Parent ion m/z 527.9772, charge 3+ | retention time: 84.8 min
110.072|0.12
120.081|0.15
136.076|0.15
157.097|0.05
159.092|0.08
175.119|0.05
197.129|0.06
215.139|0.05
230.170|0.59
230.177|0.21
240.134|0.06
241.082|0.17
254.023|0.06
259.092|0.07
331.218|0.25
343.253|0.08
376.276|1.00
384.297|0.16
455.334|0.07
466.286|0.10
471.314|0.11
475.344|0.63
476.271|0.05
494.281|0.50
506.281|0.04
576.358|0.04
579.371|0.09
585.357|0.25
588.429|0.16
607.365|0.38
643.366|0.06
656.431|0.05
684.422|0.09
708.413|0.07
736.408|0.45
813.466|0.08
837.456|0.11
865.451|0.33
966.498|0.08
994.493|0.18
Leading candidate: (+229.16)-TYLEEELVK(+229.16), very strong
PTMs: a TMT 6/10/11-plex tag on the N-terminus and a TMT 6/10/11-plex tag on K9; Elemental formula: C67[13C]8H122N12[15N]2O22; Calculated monoisotopic mass: 1580.9067 Da; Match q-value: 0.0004; Protein match: Inositol-trisphosphate 3-kinase C (ITPKC, Q96DU7); Organism: Homo sapiens; Measured neutral mass: 1580.910 Da
Assigned peaks: imm Y at 136.076, whole tag at 230.170, EE-H2O internal at 241.082, EE internal at 259.092, b(1) at 331.218, y(1) at 376.276, a(2) at 466.286, y(2) at 475.344, b(2)-H2O at 476.271, b(2) at 494.281, a(3) at 579.371, y(3) at 588.429, b(3) at 607.365, a(4) at 708.413, b(4) at 736.408, a(5) at 837.456, b(5) at 865.451, a(6) at 966.498, b(6) at 994.493

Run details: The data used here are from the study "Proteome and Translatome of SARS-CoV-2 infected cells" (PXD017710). In terms of species, the sample is from Homo sapiens. Digestion: trypsin. Which instrument and fragmentation? Q Exactive HF and HCD.